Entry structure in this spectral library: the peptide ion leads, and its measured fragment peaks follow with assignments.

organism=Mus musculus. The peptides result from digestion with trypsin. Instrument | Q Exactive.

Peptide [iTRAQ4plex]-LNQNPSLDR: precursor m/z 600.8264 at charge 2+
110.071/0.06
145.109/0.53 whole tag
158.092/0.10 y1-NH3
161.104/0.06
163.119/0.06
175.119/0.95 y1
230.198/0.14 a1
243.108/0.06 int NQ
258.193/0.18 b1
273.120/0.08 y2-NH3
291.214/0.23
317.194/0.10
357.189/0.06
372.236/0.13 b2
389.264/0.14
402.281/0.11
413.203/0.10 int PSLD
430.278/0.30
436.233/0.06
464.224/0.06
472.300/0.08 a3
500.294/0.19 b3
513.253/0.07
529.347/0.16
569.315/0.07
570.289/0.19 y5-NH3
587.314/0.52 y5
592.315/0.14 parent-NH3++
597.311/0.08 b4-NH3
614.338/0.33 b4
684.332/0.10 y6-NH3
701.357/0.24 y6
812.391/0.11 y7-NH3
829.415/0.18 y7
926.431/0.12 y8-NH3
943.458/0.72 y8
954.427/0.09
1039.524/0.13
1056.543/1.00
1067.513/0.09
Conf.: confident

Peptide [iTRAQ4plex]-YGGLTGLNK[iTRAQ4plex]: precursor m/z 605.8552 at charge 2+
136.076/0.09 Imm-Y
145.109/1.00 whole tag
175.119/0.39
228.183/0.16
246.157/0.14
280.178/0.18 a1
291.215/0.69 y1
308.173/0.52 b1
348.236/0.72
359.240/0.37
388.231/0.10 y2-NH3
392.263/0.14
405.258/0.43 y2
421.257/0.23
422.216/0.31 b3
463.264/0.21
492.258/0.11
502.263/0.12
507.305/0.23 a4
518.342/0.12 y3
520.326/0.14
535.300/0.20 b4
562.333/0.16
573.301/0.14
575.364/0.34 y4
673.365/0.13
676.412/0.37 y5
690.392/0.14
693.369/0.13 b6
708.368/0.16
789.466/0.16
837.411/0.12
846.519/0.09 y7
851.393/0.17
903.540/0.43 y8
936.459/0.09
966.453/0.25
1065.517/0.39
1065.635/0.22
1066.615/0.65
Conf.: confident

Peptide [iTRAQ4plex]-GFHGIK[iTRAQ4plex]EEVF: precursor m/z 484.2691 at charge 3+
101.023/0.13
110.071/0.46 Imm-H
120.081/0.83 Imm-F
129.055/0.13
136.076/0.20
145.108/0.18 whole tag
166.086/0.48 y1
175.119/0.15
202.129/0.16 b1
229.635/1.00
232.140/0.25
243.633/0.68 b3++
246.042/0.14
266.077/0.18
272.143/0.41 b4++
291.215/0.25
301.199/0.13
310.192/0.43
314.688/0.36
321.204/0.17 a2
343.874/0.26
349.199/0.35 b2
353.206/0.53
386.889/0.26
396.220/0.34
402.247/0.22 int K[iTRAQ4plex]E
443.310/0.16 int GIK[iTRAQ4plex]
444.220/0.16
451.246/0.16
458.263/0.23 a3
464.785/0.30 b6++
486.259/0.19 b3
529.307/0.45 b7++
531.290/0.24 int K[iTRAQ4plex]EE
543.283/0.47 b4
561.300/0.16
572.353/0.20 int GIK[iTRAQ4plex]E
579.830/0.31
593.827/0.42 b8++
701.396/0.26
Conf.: confident

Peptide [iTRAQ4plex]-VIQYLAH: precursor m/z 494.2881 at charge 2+
110.071/0.46 Imm-H
120.081/0.09
136.076/0.15 Imm-Y
145.108/0.17 whole tag
145.114/0.04
156.077/1.00 y1
173.128/0.05
175.119/0.13
201.123/0.04
209.103/0.10 y2-H2O
216.182/0.05 a1
227.114/0.26 y2
240.088/0.08
242.150/0.06 int IQ
244.177/0.15 b1
280.178/0.15
282.168/0.05
291.215/0.11
303.120/0.08
341.218/0.04
357.262/0.15 b2
360.142/0.07
374.289/0.06
381.236/0.07
405.212/0.07 int IQY
421.257/0.04
434.236/0.04
439.784/0.08
455.249/0.07
457.326/0.09 a3
458.307/0.04
480.305/0.04
485.321/0.67 b3
505.274/0.05
602.326/0.23
620.389/0.13 a4
648.384/0.38 b4
712.378/0.04
761.468/0.08 b5
843.414/0.07
Conf.: confident